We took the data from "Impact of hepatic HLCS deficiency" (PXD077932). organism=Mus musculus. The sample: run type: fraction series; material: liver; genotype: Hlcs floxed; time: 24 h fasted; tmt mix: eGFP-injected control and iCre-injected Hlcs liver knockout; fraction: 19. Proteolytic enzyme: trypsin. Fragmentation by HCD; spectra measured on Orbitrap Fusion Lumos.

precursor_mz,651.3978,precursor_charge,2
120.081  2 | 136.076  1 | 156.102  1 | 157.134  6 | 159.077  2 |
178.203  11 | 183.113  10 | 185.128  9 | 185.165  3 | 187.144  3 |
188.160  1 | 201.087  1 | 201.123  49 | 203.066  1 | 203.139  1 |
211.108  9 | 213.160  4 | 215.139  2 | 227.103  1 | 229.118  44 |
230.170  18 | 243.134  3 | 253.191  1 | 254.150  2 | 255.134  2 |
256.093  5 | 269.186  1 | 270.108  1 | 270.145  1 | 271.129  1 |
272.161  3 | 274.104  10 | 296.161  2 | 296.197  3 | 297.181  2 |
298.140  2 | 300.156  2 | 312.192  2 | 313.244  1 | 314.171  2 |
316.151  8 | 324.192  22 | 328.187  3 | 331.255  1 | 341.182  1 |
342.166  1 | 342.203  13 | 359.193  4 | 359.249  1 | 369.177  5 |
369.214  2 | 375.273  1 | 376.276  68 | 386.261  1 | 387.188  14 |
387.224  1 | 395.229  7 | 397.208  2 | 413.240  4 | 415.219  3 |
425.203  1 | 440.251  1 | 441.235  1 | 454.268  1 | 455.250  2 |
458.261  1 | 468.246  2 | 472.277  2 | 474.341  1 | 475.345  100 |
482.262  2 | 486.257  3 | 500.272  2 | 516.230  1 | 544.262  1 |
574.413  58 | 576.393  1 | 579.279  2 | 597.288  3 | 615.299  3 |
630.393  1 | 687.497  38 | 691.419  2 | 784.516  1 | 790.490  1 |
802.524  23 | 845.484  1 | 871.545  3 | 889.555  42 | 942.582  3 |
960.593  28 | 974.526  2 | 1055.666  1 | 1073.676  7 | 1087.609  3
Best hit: EVLASDLVVK[+229.1629]
Conf.: 99%
Mods: a TMT 6/10/11-plex tag on K10
Mass error: +0.4 ppm
Intensity explained: 85%
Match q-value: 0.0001
Ions assigned:
y1 +K[+229.1629] 376.276
y2 +V 475.345
y3 +V 574.413
y4 +L 687.497
y5 +D 802.524
y6 +S 889.555
y7 +A 960.593
y8 +L 1073.676
b2 +EV 229.118
b3 +L 342.203
b4 +A 413.240
b5 +S 500.272
b6 +D 615.299
y1-NH3 359.249
y5-H2O 784.516
y6-H2O 871.545
y7-H2O 942.582
y8-H2O 1055.666
b2-H2O 211.108
b3-H2O 324.192
b4-H2O 395.229
b5-H2O 482.262
b6-H2O 597.288
a2 201.123
a5 472.277
LA-CO internal 157.134
AS internal 159.077
LA internal 185.128
VL-CO internal 185.165
SD internal 203.066
VL internal 213.160
LAS-H2O internal 254.150
ASD-H2O internal 256.093
LAS internal 272.161
ASD internal 274.104
SDL-H2O internal 298.140
SDL internal 316.151
DLV internal 328.187
LASD internal 387.188
SDLV internal 415.219
cleaved tag 230.170